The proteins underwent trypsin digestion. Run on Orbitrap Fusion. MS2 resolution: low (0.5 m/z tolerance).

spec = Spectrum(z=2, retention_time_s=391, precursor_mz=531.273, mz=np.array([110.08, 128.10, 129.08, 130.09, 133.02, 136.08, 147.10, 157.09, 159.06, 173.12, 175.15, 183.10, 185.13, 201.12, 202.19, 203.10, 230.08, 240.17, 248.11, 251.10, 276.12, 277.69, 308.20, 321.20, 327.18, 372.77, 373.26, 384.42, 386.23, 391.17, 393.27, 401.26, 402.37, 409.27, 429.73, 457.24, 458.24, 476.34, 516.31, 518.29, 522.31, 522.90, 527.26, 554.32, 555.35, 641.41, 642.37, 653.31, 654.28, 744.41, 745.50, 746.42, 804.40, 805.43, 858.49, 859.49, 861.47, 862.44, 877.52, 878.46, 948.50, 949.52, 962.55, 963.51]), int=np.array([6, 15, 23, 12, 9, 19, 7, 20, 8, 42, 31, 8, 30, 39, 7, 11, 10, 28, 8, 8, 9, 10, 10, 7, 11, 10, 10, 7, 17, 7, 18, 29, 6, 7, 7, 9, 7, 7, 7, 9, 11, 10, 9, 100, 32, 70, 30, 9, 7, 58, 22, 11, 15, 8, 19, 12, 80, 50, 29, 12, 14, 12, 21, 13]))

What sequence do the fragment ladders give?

The precursor's neutral mass is 1060.531 Da, given m/z 531.273 and charge 2+.

Stepping through the y ions from the C-terminus, beginning from water plus a proton (19.018):
y1 175.15: +156.13 = R
y3 386.23: +211.08 = possibly N + P
y4 457.24: +71.01 = A
y5 554.32: +97.08 = P
y6 641.41: +87.09 = S
y7 804.40: +162.99 = Y
y8 861.47: +57.07 = G
y9 962.55: +101.08 = T
Taking the last y ion from MH+ leaves 98.99 = V

Putting the steps together: VTGYSPA[gap 211.08]R. This is not a full sequence.

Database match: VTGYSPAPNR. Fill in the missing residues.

The gap of 211.08 is PN, calculated 211.096.
The peptide's calculated mass is 1060.530 Da.

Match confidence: secure, 99%
Fragment ions: y5 = 554.32; y8 = 861.47; y6 = 641.41; y8 isotope = 862.44; a2 = 173.12; b2 = 201.12; y5 isotope = 555.35; y1 = 175.15; y6 isotope = 642.37; b3-18 = 240.17; y9 = 962.55; y1-18 = 157.09; Imm-Y = 136.08; a4 = 393.27; y3 = 386.23; y7 = 804.40; y9 isotope = 963.51; prec-18^2+ = 522.31; y5^2+ = 277.69; a3 = 230.08; y4 = 457.24; y7 isotope = 805.43; b2-18 = 183.10; y6^2+ = 321.20